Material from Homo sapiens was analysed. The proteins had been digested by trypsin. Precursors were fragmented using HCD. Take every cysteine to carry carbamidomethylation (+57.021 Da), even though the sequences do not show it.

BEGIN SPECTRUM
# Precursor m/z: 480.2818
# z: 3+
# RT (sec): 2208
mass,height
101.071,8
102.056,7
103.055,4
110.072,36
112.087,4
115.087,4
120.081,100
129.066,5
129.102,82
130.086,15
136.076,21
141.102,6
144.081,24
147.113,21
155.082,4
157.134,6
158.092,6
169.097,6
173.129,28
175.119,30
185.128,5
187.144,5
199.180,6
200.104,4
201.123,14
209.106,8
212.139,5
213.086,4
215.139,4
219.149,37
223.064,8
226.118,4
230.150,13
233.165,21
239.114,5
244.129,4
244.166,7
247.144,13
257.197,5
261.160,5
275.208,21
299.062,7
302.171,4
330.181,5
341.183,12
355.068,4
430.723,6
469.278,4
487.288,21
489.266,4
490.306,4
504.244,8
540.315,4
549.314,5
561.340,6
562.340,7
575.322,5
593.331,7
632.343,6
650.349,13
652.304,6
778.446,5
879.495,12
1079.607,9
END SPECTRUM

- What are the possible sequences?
  1. VFISITKYPDKK | very high

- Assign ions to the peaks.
  immonium F 120.081
y1-H2O 129.102
y1-NH3 130.086
immonium Y 136.076
y1 147.113
a2 219.149
b2 247.144
y2-H2O 257.197
y2 275.208
int. SIT 302.171
int. PDK 341.183
y4-H2O 469.278
y4 487.288
int. KYPD 504.244
y5-H2O 632.343
y5 650.349
y6 778.446
y7 879.495
y9 1079.607

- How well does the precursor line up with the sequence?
  The mass error is +0.3 ppm, as the calculated m/z is 480.2817.

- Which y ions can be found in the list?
  y1, y2, y4, y5, y6, y7 and y9.

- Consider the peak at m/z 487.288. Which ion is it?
  At m/z 487.288: y4, corresponding to the last 4 residues (PDKK), charge 1+.

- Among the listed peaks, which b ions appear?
  b2.